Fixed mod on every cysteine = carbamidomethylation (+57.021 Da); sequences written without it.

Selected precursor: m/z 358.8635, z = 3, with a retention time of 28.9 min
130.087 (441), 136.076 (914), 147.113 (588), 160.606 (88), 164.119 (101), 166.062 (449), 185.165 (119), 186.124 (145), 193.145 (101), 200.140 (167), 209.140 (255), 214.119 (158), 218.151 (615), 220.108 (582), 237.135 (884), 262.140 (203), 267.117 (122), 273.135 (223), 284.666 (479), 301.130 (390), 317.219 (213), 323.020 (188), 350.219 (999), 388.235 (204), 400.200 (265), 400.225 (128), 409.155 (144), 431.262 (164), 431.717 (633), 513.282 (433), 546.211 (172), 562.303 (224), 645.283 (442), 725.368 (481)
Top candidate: LVHYMNVAK, firm
Modifications: none; Intensity explained: 74%; Cleavages seen: 7 of 8; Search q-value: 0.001; Protein match: Nebulin (Neb, A0A571BF58); Precursor neutral mass: 1073.569 Da
Annotated peaks: y1-NH3 (130.09); imm. Y (136.08); y1 (147.11); a2 (185.17); internal NV-CO (186.12); y2-H2O (200.14); internal VH-CO (209.14); internal NV (214.12); y2 (218.15); internal VH (237.14); internal HY-CO (273.14); internal HY (301.13); y3 (317.22); b3 (350.22); internal VHY (400.20); internal YMN (409.16); y4 (431.26); y7 2+ (431.72); b4 (513.28); internal HYMN (546.21); y5 (562.30); y6 (725.37)

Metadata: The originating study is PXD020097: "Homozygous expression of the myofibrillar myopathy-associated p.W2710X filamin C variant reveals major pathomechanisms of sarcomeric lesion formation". The origin of the sample is Mus musculus. Recorded for this sample: material: soleus muscle fiber sarcoplasm, laser-microdissected; extract: tryptic digest. The proteins underwent trypsin digestion. Instrument = Q Exactive.